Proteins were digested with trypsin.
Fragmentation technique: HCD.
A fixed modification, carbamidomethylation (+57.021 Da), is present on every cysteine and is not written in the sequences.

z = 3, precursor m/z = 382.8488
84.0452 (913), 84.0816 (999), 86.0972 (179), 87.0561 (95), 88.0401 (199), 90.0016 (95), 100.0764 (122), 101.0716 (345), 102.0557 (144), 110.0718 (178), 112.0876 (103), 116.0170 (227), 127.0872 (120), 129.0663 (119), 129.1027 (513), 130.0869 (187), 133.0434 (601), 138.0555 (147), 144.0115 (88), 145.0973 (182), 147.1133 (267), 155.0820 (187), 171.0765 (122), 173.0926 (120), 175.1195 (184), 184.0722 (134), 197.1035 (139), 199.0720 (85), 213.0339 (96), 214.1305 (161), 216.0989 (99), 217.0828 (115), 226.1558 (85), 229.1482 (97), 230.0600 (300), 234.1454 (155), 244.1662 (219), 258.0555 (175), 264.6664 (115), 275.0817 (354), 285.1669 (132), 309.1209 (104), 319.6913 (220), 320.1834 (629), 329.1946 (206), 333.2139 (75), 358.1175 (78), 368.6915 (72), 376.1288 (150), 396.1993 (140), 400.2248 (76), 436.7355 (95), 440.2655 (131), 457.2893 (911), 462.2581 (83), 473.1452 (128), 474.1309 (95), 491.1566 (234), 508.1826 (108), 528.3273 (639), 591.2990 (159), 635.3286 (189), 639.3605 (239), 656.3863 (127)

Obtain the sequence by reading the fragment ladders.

For the precursor at m/z 382.8488 in charge state 3+, the neutral mass is 1145.525 Da.

From a start of water plus a proton (19.018), the y ions read from the C-terminal end:
y1 147.1133: +128.0955 = K
y2 244.1662: +97.0529 = P
y4 457.2893: +213.1231 = possibly G + R, or N + V
y5 528.3273: +71.0380 = A
y6 656.3863: +128.0590 = Q
MH+ - last y ion: 490.15 = a gap (residues unknown)

b ladder from the N-terminus, baseline proton = 1.007:
b2 275.0817: +274.0744 = possibly C(+57.02) + N
b3 376.1288: +101.0471 = T
b4 491.1566: +115.0278 = D

Partial sequence: [274.0744 Da]TDQA[213.1231 Da]PK.

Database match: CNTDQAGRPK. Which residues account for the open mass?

The gap of 274.0744 is C(cam)N, calculated 274.074.
The gap of 213.1231 is GR, calculated 213.123.
The whole peptide comes to 1145.525 Da, against 1145.525 measured.

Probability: 99%
Fragment annotation: 84.0816 (immonium K-NH3) | 84.0452 (immonium Q-NH3) | 457.2893 (y4) | 528.3273 (y5) | 320.1834 (y6-NH3²⁺) | 133.0434 (a1) | 129.1027 (y1-H2O) | 275.0817 (b2) | 101.0716 (immonium Q) | 147.1133 (y1) | 639.3605 (y6-NH3) | 491.1566 (b4) | 244.1662 (y2) | 88.0401 (immonium D) | 130.0869 (y1-NH3) | 258.0555 (b2-NH3) | 376.1288 (b3) | 285.1669 (int AGR) | 440.2655 (y4-NH3) | 473.1452 (b4-H2O) | 656.3863 (y6) | 264.6664 (y5²⁺) | 112.0876 (immonium R-NH3) | 229.1482 (y4²⁺) | 87.0561 (immonium N) | 436.7355 (y8²⁺) | 474.1309 (b4-NH3) | 226.1558 (y2-H2O) | 358.1175 (b3-H2O)